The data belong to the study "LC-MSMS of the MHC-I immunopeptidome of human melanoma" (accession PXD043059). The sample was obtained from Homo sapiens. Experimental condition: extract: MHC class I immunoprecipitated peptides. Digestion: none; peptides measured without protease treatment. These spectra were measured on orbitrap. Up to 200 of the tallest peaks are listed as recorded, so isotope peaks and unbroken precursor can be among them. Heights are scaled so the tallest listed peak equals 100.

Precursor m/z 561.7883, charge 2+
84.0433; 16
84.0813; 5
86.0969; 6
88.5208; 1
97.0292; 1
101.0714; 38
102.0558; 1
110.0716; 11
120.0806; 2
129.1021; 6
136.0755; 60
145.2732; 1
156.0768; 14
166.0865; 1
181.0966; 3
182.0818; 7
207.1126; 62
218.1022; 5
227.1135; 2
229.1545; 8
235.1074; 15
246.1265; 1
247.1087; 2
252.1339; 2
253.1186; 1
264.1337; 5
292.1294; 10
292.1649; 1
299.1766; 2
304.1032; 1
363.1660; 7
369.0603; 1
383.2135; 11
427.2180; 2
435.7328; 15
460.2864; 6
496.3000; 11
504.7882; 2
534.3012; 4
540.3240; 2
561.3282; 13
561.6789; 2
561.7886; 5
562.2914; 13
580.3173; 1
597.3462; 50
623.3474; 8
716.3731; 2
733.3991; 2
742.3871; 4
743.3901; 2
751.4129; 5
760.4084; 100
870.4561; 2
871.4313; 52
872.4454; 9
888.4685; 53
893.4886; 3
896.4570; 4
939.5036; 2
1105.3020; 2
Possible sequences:
  AYQYTIRAH (prob. 0.99)
Modified residues: none | Error: +0.2 ppm | Explained intensity: 73% | Bonds covered: 7 of 8 | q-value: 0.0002 | Protein: Nuclear pore membrane glycoprotein 210 (NUP210, Q8TEM1) | Location: 471-479 | Organism: Homo sapiens | Order taken from the database: A1-Y2
Peaks accounted for:
mz,ion
760.4084,y6
207.1126,a2
136.0755,Imm-Y
888.4685,y7
597.3462,y5
101.0714,Imm-Q
84.0433,Imm-Q-NH3
435.7328,y7-H2O++
235.1074,b2
156.0768,y1
110.0716,Imm-H
496.3000,y4
383.2135,y3
292.1294,internal YQ
363.1660,b3
86.0969,Imm-L/I
264.1337,internal YQ-CO
561.7886,precursor++
896.4570,b7
534.3012,internal YTIR
870.4561,y7-H2O
227.1135,y2
299.1766,y5++
580.3173,y5-NH3